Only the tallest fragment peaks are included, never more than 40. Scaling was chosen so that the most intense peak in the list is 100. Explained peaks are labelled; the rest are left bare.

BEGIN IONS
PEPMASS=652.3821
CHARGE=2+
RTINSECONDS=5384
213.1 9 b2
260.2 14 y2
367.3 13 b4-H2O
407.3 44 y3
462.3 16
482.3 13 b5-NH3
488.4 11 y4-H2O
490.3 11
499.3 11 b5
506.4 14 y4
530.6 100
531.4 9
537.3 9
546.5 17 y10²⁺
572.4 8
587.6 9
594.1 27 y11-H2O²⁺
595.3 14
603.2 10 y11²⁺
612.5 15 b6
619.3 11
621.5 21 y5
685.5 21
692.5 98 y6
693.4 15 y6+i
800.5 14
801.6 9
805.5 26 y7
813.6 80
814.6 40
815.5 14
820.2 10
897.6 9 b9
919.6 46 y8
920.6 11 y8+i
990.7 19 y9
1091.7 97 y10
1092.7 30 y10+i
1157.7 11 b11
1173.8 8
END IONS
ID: VITANIADVFIK
How sure: 99%
Other possibilities: none
Mods: none
Formula: C61H102N14O17
Precursor mass error: -3.9 ppm
Matched intensity: 60%
From protein: Uncharacterized protein (mhp493, Q600G2)
Location: 1637-1648
Taxon: Mesomycoplasma hyopneumoniae
Measured neutral mass: 1302.750 Da
Order not fixed by the main ion series: none

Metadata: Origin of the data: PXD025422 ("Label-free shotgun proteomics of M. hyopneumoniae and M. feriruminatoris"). Organisms in this study: Mesomycoplasma hyopneumoniae 232 and Mycoplasma feriruminatoris. The sample: strain: 232; material: cells; medium: Hayflick medium without glucose with 0.5% sodium pyruvate; time: 48 h growth. The enzyme used for digestion was trypsin. Instrument = LTQ Orbitrap Velos; fragmentation = CID. Fragment masses are of low resolution, good to about 0.5 m/z.